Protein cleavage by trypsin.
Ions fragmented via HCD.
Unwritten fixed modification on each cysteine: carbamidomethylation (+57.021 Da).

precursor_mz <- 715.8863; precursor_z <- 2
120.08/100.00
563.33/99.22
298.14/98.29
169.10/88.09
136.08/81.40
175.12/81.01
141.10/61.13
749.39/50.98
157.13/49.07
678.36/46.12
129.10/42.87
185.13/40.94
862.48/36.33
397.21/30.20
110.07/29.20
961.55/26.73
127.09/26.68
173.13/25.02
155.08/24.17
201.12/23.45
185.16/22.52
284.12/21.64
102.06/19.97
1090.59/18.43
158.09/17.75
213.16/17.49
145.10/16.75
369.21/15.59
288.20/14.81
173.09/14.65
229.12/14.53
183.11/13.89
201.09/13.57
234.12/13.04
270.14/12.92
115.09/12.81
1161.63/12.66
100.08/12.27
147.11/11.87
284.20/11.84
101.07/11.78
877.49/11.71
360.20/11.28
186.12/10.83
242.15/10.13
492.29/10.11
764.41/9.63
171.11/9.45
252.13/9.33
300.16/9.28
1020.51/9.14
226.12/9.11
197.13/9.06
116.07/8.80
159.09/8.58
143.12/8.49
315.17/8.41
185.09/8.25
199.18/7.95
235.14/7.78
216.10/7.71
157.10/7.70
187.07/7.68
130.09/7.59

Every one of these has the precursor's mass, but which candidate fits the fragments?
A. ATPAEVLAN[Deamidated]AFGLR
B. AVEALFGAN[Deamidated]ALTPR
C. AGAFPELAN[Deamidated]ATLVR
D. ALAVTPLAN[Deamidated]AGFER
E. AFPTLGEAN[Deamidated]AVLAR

Choice A (ATPAEVLAN[Deamidated]AFGLR). Matching b and y ions: 12 for A, 3 for B, 1 for C, 2 for D and 1 for E.

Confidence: 0.99
Annotation: imm E 102.06; imm F 120.08; a2 145.10; b2-H2O 155.08; y1-NH3 158.09; b2 173.09; y1 175.12; a3 242.15; b3-H2O 252.13; b3 270.14; VLA internal 284.20; y2 288.20; PAE internal 298.14; AEV internal 300.16; PAEV internal 397.21; y4 492.29; y5 563.33; y6 678.36; y7 749.39; y8 862.48; y9 961.55; y10 1090.59; y11 1161.63